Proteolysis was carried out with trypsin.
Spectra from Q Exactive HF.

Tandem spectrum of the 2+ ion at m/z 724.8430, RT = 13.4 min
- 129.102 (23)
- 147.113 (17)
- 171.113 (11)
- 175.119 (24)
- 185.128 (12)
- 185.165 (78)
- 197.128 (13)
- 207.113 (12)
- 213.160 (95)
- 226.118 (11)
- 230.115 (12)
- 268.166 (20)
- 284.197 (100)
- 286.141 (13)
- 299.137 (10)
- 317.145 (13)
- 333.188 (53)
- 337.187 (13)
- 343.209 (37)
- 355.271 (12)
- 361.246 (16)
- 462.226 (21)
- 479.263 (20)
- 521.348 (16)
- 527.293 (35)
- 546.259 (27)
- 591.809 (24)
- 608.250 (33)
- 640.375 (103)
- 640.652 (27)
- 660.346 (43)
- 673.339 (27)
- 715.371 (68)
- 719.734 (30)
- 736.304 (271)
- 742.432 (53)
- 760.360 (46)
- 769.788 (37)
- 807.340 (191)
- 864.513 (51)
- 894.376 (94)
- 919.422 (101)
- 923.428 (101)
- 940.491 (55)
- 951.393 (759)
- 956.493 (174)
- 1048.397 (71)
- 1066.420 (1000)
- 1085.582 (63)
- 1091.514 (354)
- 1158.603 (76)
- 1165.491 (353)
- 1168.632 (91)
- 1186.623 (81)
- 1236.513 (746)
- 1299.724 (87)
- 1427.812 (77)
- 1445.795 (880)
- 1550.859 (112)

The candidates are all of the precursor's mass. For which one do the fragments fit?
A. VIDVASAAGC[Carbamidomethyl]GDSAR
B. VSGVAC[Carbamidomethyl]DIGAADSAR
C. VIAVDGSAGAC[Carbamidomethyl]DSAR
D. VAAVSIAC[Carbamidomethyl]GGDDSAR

It is C, VIAVDGSAGAC[Carbamidomethyl]DSAR.

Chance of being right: 99%
Ion assignments:
- y1, 175.119
- y3, 333.188
- y5, 608.250
- y7, 736.304
- y8, 807.340
- y9, 894.376
- y10, 951.393
- y11, 1066.420
- y12, 1165.491
- b2, 213.160
- b3, 284.197
- a2, 185.165
- internal AV, 171.113
- internal IA, 185.128
- internal AVD, 286.141